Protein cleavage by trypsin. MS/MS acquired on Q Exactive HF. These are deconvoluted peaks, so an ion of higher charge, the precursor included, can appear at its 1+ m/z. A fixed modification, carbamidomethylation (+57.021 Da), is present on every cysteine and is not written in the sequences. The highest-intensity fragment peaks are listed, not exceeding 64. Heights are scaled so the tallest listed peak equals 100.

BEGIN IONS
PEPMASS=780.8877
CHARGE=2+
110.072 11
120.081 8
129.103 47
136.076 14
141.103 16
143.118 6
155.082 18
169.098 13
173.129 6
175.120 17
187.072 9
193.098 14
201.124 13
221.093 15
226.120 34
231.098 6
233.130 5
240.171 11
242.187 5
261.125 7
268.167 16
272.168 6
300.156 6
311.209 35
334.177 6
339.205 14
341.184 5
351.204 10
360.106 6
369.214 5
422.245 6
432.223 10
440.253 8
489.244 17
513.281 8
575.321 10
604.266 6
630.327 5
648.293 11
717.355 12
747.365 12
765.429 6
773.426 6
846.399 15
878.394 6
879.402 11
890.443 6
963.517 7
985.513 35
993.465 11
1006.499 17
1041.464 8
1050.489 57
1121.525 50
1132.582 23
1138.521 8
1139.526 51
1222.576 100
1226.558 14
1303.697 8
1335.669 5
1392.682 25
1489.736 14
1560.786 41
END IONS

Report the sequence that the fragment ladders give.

A precursor at m/z 780.8877 with charge 2+ means a neutral mass of 1559.761 Da.

We read the y series from the C-terminus, starting from water plus a proton (19.018):
y1 175.120: +156.102 = R
y? 489.244: +314.124 = a gap consistent with Q + W
y? 604.266: +115.022 = D
y? 717.355: +113.089 = L/I
y? 846.399: +129.044 = E
y? 993.465: +147.066 = F
y? 1050.489: +57.024 = G
y? 1121.525: +71.036 = A
y? 1222.576: +101.051 = T
y? 1335.669: +113.093 = L/I
y? 1392.682: +57.013 = G
y? 1489.736: +97.054 = P
What remains between the final y ion and the whole peptide (MH+)? 71.03 = A

b ions read from the N-terminal end; the starting point is a proton (1.007):
b2 169.098: +168.091 = a gap consistent with A + P
b3 226.120: +57.022 = G
b4 339.205: +113.085 = L/I
b5 440.253: +101.048 = T

The steps fix APGLTAGFELD<gap 314.124>R, where a mass stands for residues that they leave open. L is written for L/I.

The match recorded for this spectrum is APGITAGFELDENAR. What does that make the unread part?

314.124: ENA, 314.123 by calculation
Peptide mass: 1559.758 Da (calculated).

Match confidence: firm
Ions assigned:
* 175.120 = y(1) +R
* 489.244 = y(4) +ENA
* 604.266 = y(5) +D
* 717.355 = y(6) +L
* 846.399 = y(7) +E
* 993.465 = y(8) +F
* 1050.489 = y(9) +G
* 1121.525 = y(10) +A
* 1222.576 = y(11) +T
* 1335.669 = y(12) +I
* 1392.682 = y(13) +G
* 1489.736 = y(14) +P
* 169.098 = b(2) +AP
* 226.120 = b(3) +G
* 339.205 = b(4) +I
* 440.253 = b(5) +T
* 422.245 = b(5)-H2O
* 141.103 = a(2)
* 311.209 = a(4)
* 155.082 = internal PG
* 268.167 = internal PGI
* 369.214 = internal PGIT
* 120.081 = immonium F